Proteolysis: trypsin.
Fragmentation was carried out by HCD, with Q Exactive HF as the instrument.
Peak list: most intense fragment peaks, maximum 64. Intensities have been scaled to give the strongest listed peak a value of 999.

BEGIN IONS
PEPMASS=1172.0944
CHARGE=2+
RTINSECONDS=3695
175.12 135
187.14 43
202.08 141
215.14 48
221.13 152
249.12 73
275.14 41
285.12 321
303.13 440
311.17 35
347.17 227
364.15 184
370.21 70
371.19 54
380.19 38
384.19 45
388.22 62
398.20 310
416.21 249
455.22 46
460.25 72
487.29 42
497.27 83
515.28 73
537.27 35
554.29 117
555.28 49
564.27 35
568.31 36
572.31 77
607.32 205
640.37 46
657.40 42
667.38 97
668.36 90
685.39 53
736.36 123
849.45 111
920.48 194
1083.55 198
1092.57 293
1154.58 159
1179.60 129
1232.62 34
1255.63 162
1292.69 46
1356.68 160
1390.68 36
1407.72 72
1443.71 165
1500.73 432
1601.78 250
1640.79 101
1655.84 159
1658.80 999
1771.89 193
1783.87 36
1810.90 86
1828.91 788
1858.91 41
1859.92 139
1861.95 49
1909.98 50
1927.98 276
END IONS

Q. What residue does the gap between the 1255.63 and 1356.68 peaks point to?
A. The match is threonine (T): gap 101.05, residue mass 101.05.

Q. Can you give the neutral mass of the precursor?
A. 2342.174 Da, the result of (m/z minus 1.00728) times 2.

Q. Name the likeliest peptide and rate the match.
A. SNTIVGLGTGSTTAYALEFIGDR (confidence 0.99)

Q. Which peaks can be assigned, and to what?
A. y1 (175.12) | y3 (347.17) | y4 (460.25) | y5 (607.32) | y6 (736.36) | y7 (849.45) | y8 (920.48) | y9 (1083.55) | y10 (1154.58) | y11 (1255.63) | y12 (1356.68) | y13 (1443.71) | y14 (1500.73) | y15 (1601.78) | y16 (1658.80) | y17 (1771.89) | y18 (1828.91) | y19 (1927.98) | b2 (202.08) | b3 (303.13) | b4 (416.21) | b5 (515.28) | b6 (572.31) | b7 (685.39) | y16-H2O (1640.79) | y18-H2O (1810.90) | y19-H2O (1909.98) | b3-H2O (285.12) | b4-H2O (398.20) | b5-H2O (497.27) | b6-H2O (554.29) | b6-NH3 (555.28) | b7-H2O (667.38) | b7-NH3 (668.36) | a3 (275.14) | a4 (388.22) | a5 (487.29) | a7 (657.40) | internal-TI-CO (187.14) | internal-TI (215.14)